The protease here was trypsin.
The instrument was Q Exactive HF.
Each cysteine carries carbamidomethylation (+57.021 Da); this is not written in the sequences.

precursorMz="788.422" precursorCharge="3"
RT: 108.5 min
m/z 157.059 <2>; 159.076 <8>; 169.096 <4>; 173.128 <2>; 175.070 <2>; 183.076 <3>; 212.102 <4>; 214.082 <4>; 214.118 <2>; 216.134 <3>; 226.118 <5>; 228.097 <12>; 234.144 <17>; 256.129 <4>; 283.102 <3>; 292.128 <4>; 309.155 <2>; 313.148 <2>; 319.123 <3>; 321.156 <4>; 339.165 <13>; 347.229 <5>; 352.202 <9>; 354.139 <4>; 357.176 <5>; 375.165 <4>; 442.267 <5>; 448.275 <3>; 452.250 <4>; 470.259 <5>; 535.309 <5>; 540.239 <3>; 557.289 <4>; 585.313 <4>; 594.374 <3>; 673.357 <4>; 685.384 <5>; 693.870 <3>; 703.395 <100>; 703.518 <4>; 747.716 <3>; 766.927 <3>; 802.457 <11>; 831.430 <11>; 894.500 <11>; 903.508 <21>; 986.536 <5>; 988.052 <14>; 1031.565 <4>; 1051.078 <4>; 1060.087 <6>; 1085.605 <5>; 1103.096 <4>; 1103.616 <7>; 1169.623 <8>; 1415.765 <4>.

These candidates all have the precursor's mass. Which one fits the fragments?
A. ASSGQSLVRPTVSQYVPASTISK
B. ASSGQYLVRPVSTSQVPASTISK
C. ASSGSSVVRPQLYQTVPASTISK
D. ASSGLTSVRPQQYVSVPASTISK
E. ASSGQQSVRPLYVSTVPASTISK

Option C.

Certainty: 99%
Fragment ions:
157.059	int(SS-H2O)
159.076	b(2)+
169.096	int(PA)
175.070	int(SS)
216.134	y(2)-H2O+
226.118	int(PQ)
228.097	b(3)-H2O+
234.144	y(2)+
256.129	int(PAS)
292.128	int(YQ)
319.123	int(SSGS)
347.229	y(3)+
352.202	y(7)++
357.176	int(PAST)
448.275	y(4)+
470.259	int(PASTI)
535.309	y(5)+
557.289	int(PASTIS)
585.313	b(12)++
685.384	y(7)-H2O+
703.395	y(7)+
766.927	y(14)++
802.457	y(8)+
831.430	b(9)+
894.500	y(16)++
903.508	y(9)+
1031.565	y(10)+
1051.078	y(20)-NH3++
1103.096	y(21)++
1169.623	b(12)+